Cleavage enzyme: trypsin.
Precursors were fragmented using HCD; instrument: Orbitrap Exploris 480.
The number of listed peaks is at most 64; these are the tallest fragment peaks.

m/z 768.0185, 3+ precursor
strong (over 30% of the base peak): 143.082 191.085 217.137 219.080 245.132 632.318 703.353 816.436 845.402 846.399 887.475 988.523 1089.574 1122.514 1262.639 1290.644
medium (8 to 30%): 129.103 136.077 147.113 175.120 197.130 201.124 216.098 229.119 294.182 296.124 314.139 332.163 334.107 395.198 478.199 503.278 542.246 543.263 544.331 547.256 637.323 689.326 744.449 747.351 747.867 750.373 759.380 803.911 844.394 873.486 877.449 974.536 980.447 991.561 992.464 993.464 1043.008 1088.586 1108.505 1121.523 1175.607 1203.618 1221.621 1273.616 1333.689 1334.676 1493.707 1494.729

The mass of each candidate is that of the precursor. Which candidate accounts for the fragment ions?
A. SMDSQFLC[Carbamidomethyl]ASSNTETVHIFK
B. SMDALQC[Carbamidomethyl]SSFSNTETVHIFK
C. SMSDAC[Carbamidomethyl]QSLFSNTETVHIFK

Answer: A

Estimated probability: 0.99
Fragment matches:
mz,ion
129.10,y1-H2O
147.11,y1
191.09,a2
219.08,b2
294.18,y2
334.11,b3
544.33,y4
744.45,y6
747.35,y13^2
803.91,y14^2
873.49,y7
877.45,y15^2
974.54,y8
1088.59,y9
1175.61,y10
1262.64,y11
1333.69,y12
1493.71,y13